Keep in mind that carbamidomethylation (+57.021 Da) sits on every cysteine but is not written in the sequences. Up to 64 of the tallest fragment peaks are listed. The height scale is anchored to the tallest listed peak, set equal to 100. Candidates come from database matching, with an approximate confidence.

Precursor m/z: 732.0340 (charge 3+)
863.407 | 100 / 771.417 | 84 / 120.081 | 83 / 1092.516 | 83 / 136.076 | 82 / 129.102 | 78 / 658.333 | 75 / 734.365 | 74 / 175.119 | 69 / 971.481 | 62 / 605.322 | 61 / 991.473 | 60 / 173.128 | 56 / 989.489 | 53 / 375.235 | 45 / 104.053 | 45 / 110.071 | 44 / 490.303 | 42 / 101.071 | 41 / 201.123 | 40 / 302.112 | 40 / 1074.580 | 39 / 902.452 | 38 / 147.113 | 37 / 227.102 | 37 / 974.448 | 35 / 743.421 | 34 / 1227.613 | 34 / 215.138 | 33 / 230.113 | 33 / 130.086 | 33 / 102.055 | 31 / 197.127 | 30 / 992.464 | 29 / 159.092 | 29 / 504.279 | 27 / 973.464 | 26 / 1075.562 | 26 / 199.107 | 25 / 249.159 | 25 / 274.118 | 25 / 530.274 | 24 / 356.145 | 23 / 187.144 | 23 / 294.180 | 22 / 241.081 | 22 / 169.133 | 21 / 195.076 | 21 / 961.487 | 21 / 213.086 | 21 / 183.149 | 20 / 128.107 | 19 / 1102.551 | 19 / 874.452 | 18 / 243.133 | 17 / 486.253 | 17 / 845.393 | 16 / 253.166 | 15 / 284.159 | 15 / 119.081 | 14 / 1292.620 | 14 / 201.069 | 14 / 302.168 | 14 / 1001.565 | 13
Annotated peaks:
* 175.119 = y1 +R
* 375.235 = y3 +SL
* 504.279 = y4 +E
* 605.322 = y5 +T
* 734.365 = y6 +E
* 863.407 = y7 +E
* 991.473 = y8 +Q
* 1092.516 = y9 +T
* 1292.620 = y11 +SI
* 201.123 = b3(2+) +IRM
* 530.274 = b4 +E
* 658.333 = b5 +Q
* 771.417 = b6 +L
* 902.452 = b7 +M
* 989.489 = b8 +S
* 845.393 = y7-H2O
* 973.464 = y8-H2O
* 974.448 = y8-NH3
* 253.166 = b2-NH3
* 971.481 = b8-H2O
* 743.421 = a6
* 187.144 = internal-IT-CO
* 197.127 = internal-IT-H2O
* 215.138 = internal-IT
* 230.113 = internal-TQ
* 101.071 = imm. Q
* 102.055 = imm. E
* 104.053 = imm. M
Peptide: IRMEQLMSITQEETESLR
Posterior probability: 99%
Calculated mass: 2193.0770 Da; Precursor mass error: +1.5 ppm; Share of listed intensity explained: 54%; Bond coverage: 14 of 17; Protein: E3 ubiquitin-protein ligase LRSAM1 (LRSAM1, Q6UWE0); Location: 364-381; Order not shown by the fragments: I1-M3, S16-L17

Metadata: Organism of origin: Homo sapiens. Experimental condition: strain: ZR-75-1; material: cultured breast cancer cells; health: breast carcinoma cell line; method: label-free LC-MS/MS, Q Exactive. The peptides result from digestion with trypsin. MS/MS fragmentation: HCD.